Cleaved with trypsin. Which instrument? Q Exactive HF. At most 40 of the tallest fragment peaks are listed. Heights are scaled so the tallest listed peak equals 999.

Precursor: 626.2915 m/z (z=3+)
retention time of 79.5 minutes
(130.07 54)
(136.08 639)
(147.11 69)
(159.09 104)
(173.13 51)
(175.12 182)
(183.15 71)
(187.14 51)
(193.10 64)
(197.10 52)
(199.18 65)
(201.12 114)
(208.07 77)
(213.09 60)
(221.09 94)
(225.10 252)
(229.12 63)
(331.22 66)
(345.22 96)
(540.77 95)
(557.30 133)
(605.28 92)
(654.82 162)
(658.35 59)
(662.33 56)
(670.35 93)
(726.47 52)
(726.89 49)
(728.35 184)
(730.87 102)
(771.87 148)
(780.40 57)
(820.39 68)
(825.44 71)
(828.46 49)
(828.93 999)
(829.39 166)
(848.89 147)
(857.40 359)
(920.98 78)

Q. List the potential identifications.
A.
1. YGNSFVEWFSEEARR: confident, 99%

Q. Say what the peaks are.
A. 175.12 (y1+), 331.22 (y2+), 540.77 (y8++), 654.82 (y10++), 728.35 (y11++), 771.87 (y12++), 857.40 (y14++), 221.09 (b2+), 848.89 (y14-NH3++), 193.10 (a2+), 201.12 (internal VE-CO), 229.12 (internal VE), 136.08 (imm(Y)), 159.09 (imm(W))

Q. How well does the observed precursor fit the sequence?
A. Error -0.7 ppm vs. calculated m/z 626.2919.

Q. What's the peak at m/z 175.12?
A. mz=175.12; ion=y1+; description=the last residue (R), charge 1+

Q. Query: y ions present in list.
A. y1, y2, y8, y10, y11, y12 and y14.